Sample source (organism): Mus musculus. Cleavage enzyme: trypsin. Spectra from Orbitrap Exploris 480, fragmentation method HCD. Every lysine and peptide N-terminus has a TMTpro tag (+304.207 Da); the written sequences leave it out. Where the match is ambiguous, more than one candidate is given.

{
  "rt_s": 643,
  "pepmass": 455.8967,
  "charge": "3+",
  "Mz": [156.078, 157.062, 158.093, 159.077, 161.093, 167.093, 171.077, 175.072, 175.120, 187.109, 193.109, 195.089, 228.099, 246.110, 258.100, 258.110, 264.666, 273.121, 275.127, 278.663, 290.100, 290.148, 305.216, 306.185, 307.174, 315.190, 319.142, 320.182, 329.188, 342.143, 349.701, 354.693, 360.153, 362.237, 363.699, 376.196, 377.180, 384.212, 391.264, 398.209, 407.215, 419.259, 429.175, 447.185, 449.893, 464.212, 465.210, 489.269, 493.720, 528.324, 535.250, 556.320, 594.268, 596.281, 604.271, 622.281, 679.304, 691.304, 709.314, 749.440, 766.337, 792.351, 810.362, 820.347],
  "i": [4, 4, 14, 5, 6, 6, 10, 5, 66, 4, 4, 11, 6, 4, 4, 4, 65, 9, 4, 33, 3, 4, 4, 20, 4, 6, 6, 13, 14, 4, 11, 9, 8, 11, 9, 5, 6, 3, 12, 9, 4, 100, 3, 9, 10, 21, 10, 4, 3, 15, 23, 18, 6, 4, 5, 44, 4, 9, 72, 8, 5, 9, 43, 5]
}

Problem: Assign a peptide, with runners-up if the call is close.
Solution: GGHTSSASSDR
Match probability: 99%

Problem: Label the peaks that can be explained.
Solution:
ion	m/z
int. SS-H2O	157.062
y(1)-NH3+	158.093
int. SA	159.077
int. GH-CO	167.093
int. SS	175.072
y(1)+	175.120
int. GH	195.089
int. SSA-H2O	228.099
int. SSA	246.110
y(2)-NH3+	273.121
b(3)++	278.663
int. SSD	290.100
y(2)+	290.148
whole tag	305.216
b(4)-H2O++	320.182
b(4)++	329.188
y(3)-NH3+	360.153
b(1)+	362.237
b(5)-H2O++	363.699
y(3)+	377.180
a(2)+	391.264
b(6)-H2O++	407.215
b(2)+	419.259
y(4)-NH3+	447.185
p-H2O+++	449.893
y(4)+	464.212
y(9)-H2O++	465.210
y(10)-H2O++	493.720
a(3)+	528.324
y(5)+	535.250
b(3)+	556.320
b(10)++	596.281
y(6)-H2O+	604.271
y(6)+	622.281
y(7)-H2O+	691.304
y(7)+	709.314
y(8)-H2O+	792.351
y(8)+	810.362

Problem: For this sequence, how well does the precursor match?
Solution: From the calculated m/z, 455.8941, an error of +5.7 ppm follows.

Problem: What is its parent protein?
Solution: PR domain zinc finger protein 2 (Prdm2, A2A7B5), residues 1488 to 1498.

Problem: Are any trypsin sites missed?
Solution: It has none.